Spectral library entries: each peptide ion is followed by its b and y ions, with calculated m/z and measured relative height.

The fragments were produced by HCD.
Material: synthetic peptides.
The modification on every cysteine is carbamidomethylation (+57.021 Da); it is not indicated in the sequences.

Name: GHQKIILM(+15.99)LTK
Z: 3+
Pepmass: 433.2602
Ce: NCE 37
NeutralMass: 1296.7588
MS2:
147.113[28] (y1);
195.088[100] (b2);
226.124[1] (b4²⁺);
248.160[42] (y2);
282.666[15] (b5²⁺);
323.146[43] (b3);
339.208[5] (b6²⁺);
361.245[25] (y3);
367.728[1] (y6²⁺);
395.750[4] (b7²⁺);
451.241[22] (b4);
508.280[16] (y4);
564.325[23] (b5);
621.364[20] (y5);
677.409[7] (b6);
734.448[8] (y6);
790.493[1] (b7);
847.532[1] (y7)

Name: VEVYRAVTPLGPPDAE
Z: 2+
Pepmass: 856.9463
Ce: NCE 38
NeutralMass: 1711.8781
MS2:
148.060[6] (y1);
219.098[5] (y2);
229.118[24] (b2);
328.187[10] (b3);
334.124[3] (y3);
431.177[38] (y4);
459.756[1] (b8²⁺);
491.250[2] (b4);
508.282[2] (b9²⁺);
528.230[100] (y5);
585.251[18] (y6);
647.351[20] (b5);
690.388[11] (b13²⁺);
698.336[1] (y7);
718.388[13] (b6);
795.388[8] (y8);
817.457[14] (b7);
896.436[2] (y9);
918.504[22] (b8);
1015.557[2] (b9);
1128.641[13] (b10);
1185.663[37] (b11);
1222.643[2] (y12);
1282.715[1] (b12);
1385.706[2] (y13);
1484.774[1] (y14);
1494.795[1] (b14)

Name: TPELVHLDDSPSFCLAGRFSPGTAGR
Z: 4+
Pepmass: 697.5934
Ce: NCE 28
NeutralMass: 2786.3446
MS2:
175.119[28] (y1);
199.108[31] (b2);
279.653[14] (y6²⁺);
441.234[13] (b4);
503.265[20] (y10²⁺);
510.753[14] (b9²⁺);
538.783[57] (y11²⁺);
540.303[9] (b5);
554.269[13] (b10²⁺);
558.299[26] (y6);
560.947[62] (y16³⁺);
595.325[63] (y12²⁺);
665.991[12] (b18³⁺);
675.341[100] (y13²⁺);
704.337[26] (y20³⁺);
748.875[45] (y14²⁺);
750.024[16] (y21³⁺);
792.391[75] (y15²⁺);
792.400[75] (y8);
840.917[88] (y16²⁺);
856.403[13] (b15²⁺);
863.755[23] (y24³⁺);
884.433[41] (y17²⁺);
896.106[34] (y25³⁺);
941.947[31] (y18²⁺);
999.460[50] (y19²⁺);
1056.002[14] (y20²⁺);
1107.532[29] (b10)

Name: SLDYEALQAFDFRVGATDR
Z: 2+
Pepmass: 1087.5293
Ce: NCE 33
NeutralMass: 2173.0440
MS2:
175.119[48] (y1);
201.123[7] (b2);
290.146[2] (y2);
316.150[23] (b3);
391.194[3] (y3);
462.231[2] (y4);
479.214[4] (b4);
519.252[10] (y5);
608.256[9] (b5);
618.321[11] (y6);
627.815[4] (y11²⁺);
679.293[15] (b6);
691.844[6] (y12²⁺);
748.386[9] (y13²⁺);
783.905[29] (y14²⁺);
792.377[6] (b7);
848.426[3] (y15²⁺);
920.436[4] (b8);
921.490[39] (y8);
929.958[100] (y16²⁺);
987.471[7] (y17²⁺);
991.473[7] (b9);
1036.517[2] (y9);
1044.013[2] (y18²⁺);
1253.568[3] (b11);
1254.623[4] (y11);
1556.738[2] (b13);
1655.806[2] (b14);
1999.940[13] (b18)

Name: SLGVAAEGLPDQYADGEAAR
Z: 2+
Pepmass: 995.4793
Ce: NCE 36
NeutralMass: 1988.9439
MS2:
175.119[18] (y1);
201.123[22] (b2);
246.156[4] (y2);
258.145[41] (b3);
317.193[19] (y3);
357.213[6] (b4);
428.250[3] (b5);
446.236[2] (y4);
499.287[2] (b6);
503.257[100] (y5);
596.765[2] (y11²⁺);
618.284[7] (y6);
685.352[1] (b8);
689.321[10] (y7);
852.385[9] (y8);
980.443[35] (y9);
1095.470[5] (y10);
1192.523[81] (y11);
1305.607[5] (y12);
1362.628[23] (y13);
1491.671[7] (y14);
1562.708[8] (y15);
1633.745[6] (y16)

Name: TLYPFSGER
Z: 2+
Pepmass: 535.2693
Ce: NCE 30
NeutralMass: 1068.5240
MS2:
175.119[3] (y1);
215.139[44] (b2);
298.145[1] (y5²⁺);
346.672[31] (y6²⁺);
361.183[2] (y3);
378.202[4] (b3);
428.203[23] (y7²⁺);
448.215[8] (y4);
595.283[13] (y5);
692.336[100] (y6);
855.400[41] (y7);
968.484[1] (y8)

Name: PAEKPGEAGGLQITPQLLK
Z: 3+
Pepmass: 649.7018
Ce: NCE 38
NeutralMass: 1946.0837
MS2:
147.113[56] (y1);
169.097[44] (b2);
187.144[18] (y3²⁺);
260.197[22] (y2);
298.140[35] (b3);
299.700[9] (y5²⁺);
373.281[34] (y3);
426.235[16] (b4);
447.719[22] (b10²⁺);
501.340[9] (y4);
504.261[9] (b11²⁺);
568.291[16] (b12²⁺);
598.392[100] (y5);
699.440[49] (y6);
709.352[8] (b7);
780.389[6] (b8);
812.524[31] (y7);
894.432[37] (b10);
940.583[10] (y8);
1007.516[20] (b11);
1135.574[8] (b12)

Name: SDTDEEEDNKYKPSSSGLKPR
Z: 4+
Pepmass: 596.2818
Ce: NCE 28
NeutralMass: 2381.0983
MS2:
175.119[1] (y1);
203.066[40] (b2);
272.172[2] (y2);
285.690[1] (y5²⁺);
304.114[7] (b3);
310.179[1] (y9³⁺);
329.206[1] (y6²⁺);
372.722[1] (y7²⁺);
400.267[2] (y3);
407.231[1] (y11³⁺);
419.141[4] (b4);
449.930[1] (y12³⁺);
464.764[20] (y9²⁺);
487.944[9] (y13³⁺);
513.351[1] (y4);
526.286[5] (y14³⁺);
528.812[4] (y10²⁺);
548.183[2] (b5);
569.300[10] (y15³⁺);
570.372[2] (y5);
610.343[4] (y11²⁺);
612.315[22] (y16³⁺);
655.329[31] (y17³⁺);
657.404[1] (y6);
674.391[1] (y12²⁺);
677.226[1] (b6);
693.671[47] (y18³⁺);
727.354[100] (y19³⁺);
731.412[2] (y13²⁺);
744.436[1] (y7);
765.696[13] (y20³⁺);
788.926[2] (y14²⁺);
831.468[1] (y8);
853.447[2] (y15²⁺);
917.968[1] (y16²⁺);
921.296[1] (b8);
928.521[5] (y9);
982.490[2] (y17²⁺);
1326.497[1] (b11)

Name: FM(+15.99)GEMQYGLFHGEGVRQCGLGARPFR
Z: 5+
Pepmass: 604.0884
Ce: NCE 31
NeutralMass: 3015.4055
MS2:
175.119[5] (y1);
295.111[19] (b2);
352.133[5] (b3);
419.240[4] (y3);
481.175[7] (b4);
491.933[8] (y13³⁺);
534.948[2] (y14³⁺);
553.955[39] (y15³⁺);
581.301[4] (y10²⁺);
599.641[56] (y16³⁺);
612.216[3] (b5);
648.664[54] (y17³⁺);
686.359[19] (y18³⁺);
705.366[100] (y19³⁺);
737.396[4] (y13²⁺);
740.274[4] (b6);
759.720[74] (y20³⁺);
802.406[19] (y21³⁺);
830.428[3] (y15²⁺);
846.086[9] (y22³⁺);
898.958[4] (y16²⁺)